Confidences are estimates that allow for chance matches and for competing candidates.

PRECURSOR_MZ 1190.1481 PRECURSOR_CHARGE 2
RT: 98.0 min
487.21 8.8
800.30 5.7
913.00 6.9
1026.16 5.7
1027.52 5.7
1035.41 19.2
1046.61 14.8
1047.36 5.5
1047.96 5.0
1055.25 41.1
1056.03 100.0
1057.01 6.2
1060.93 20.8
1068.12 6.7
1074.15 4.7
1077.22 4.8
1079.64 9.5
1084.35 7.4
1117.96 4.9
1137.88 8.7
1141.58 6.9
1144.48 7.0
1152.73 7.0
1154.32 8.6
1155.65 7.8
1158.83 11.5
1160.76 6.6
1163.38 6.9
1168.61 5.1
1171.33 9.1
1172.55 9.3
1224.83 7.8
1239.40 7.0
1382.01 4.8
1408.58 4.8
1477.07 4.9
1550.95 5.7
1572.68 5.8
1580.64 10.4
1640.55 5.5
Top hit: (cam)-VIPGAAEGSSDLAQLLAELGGVVR
Probability: 0.35
Other contenders: KVVC(cam)FIHSLAGFVVSESKFPK 0.05
Labelled peaks (best match): y5 (487.21) | y8 (800.30) | y22(2+) (1056.03) | y22-H2O(2+) (1046.61) | b12 or y11 (1154.32)

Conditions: Enzyme: trypsin. Fragmentation by CID. Expect fragment mass errors of up to 0.5 m/z.